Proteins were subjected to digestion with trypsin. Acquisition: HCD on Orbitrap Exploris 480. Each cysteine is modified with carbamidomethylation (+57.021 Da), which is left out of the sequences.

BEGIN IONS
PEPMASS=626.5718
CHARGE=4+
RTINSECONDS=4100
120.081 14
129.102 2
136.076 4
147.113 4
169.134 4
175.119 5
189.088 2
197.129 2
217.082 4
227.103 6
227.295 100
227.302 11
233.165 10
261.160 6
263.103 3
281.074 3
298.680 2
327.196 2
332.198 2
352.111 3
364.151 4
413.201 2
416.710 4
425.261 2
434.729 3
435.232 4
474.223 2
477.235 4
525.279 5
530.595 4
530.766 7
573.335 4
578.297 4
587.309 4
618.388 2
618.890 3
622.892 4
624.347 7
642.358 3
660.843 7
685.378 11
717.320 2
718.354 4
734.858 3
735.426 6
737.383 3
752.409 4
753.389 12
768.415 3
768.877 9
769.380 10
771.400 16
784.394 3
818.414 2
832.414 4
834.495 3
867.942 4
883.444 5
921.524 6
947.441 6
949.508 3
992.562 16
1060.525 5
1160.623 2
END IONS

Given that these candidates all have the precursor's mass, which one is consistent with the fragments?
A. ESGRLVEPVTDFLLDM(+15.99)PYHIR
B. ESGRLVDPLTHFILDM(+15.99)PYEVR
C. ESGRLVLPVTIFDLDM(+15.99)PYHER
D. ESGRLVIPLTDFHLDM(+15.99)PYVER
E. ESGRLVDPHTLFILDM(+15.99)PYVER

Answer A: ESGRLVEPVTDFLLDM(+15.99)PYHIR. Totals of matched b and y ions: 19 for A, 5 for B, 3 for C, 3 for D and 3 for E.

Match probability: 99%
Peak identities:
- 120.081: F immonium
- 136.076: Y immonium
- 175.119: y1
- 189.088: a2
- 217.082: b2
- 364.151: TDF internal
- 413.201: PVTD internal
- 416.710: y6++
- 425.261: y3
- 434.729: b8++
- 474.223: y7++
- 477.235: TDFL internal
- 525.279: b5-H2O
- 530.766: y8++
- 578.297: y14+++
- 587.309: y9++
- 624.347: b6-H2O
- 642.358: b6
- 660.843: y10++
- 685.378: y5
- 718.354: y11++
- 753.389: b7-H2O
- 768.415: y6-CH4SO
- 768.877: y12++
- 769.380: y12++ isotope
- 771.400: b7
- 818.414: y13++
- 832.414: y6
- 883.444: y7-CH4SO
- 947.441: y7
- 949.508: b9-H2O
- 1060.525: y8